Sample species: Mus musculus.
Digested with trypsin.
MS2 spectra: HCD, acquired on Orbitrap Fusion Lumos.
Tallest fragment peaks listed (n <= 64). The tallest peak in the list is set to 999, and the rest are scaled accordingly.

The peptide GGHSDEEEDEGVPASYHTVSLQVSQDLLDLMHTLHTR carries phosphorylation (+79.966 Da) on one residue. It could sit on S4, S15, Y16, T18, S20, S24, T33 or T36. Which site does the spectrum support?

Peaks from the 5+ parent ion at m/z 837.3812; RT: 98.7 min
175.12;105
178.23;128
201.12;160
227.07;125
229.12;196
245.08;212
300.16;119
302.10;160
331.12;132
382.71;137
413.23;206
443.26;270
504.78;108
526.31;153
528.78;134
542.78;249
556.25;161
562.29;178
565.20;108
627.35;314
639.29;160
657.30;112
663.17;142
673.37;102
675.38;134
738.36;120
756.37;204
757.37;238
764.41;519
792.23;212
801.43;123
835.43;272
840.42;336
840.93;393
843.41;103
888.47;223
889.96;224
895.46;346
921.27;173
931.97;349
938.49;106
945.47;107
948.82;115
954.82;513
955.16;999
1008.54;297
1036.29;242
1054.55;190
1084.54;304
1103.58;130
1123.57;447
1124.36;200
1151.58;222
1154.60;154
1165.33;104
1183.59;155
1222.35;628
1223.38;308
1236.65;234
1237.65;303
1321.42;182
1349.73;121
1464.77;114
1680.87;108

The modification is assigned to S4: GGHS(ph)DEEEDEGVPASYHTVSLQVSQDLLDLMHTLHTR. There is a fit between y25^3 at 954.82, b9 at 1036.29 and b11 at 1222.35 and S4, and none between y25^3 at 954.82, b9 at 1036.29 and b11 at 1222.35 and S15. S4 accounts for y25^3 at 954.82, b9 at 1036.29 and b11 at 1222.35, which Y16 cannot do. S4, not T18, is consistent with y25^3 at 954.82, b9 at 1036.29 and b11 at 1222.35.

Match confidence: 0.99
Fragment assignments:
  175.12 y1
  201.12 internal TV
  227.07 internal DE-H2O
  229.12 internal DL
  245.08 internal DE
  302.10 internal DEG
  331.12 internal SQD
  382.71 y6^2
  413.23 y3
  504.78 y8^2
  526.31 y4
  556.25 internal PASYH
  562.29 y9^2
  565.20 b6-H3PO4
  627.35 y5
  657.30 internal PASYHT
  663.17 b6
  675.38 y11^2
  764.41 y6
  792.23 b7
  840.42 y14^2
  840.93 y14^2 iso1
  889.96 y15^2
  895.46 y7
  921.27 b8
  945.47 y16-NH3^2
  954.82 y25^3
  955.16 y25^3 iso1
  1008.54 y8
  1036.29 b9
  1103.58 y19^2
  1123.57 y9
  1124.36 b11-H3PO4
  1165.33 b10
  1222.35 b11
  1236.65 y10
  1321.42 b12
  1349.73 y11
  1464.77 y12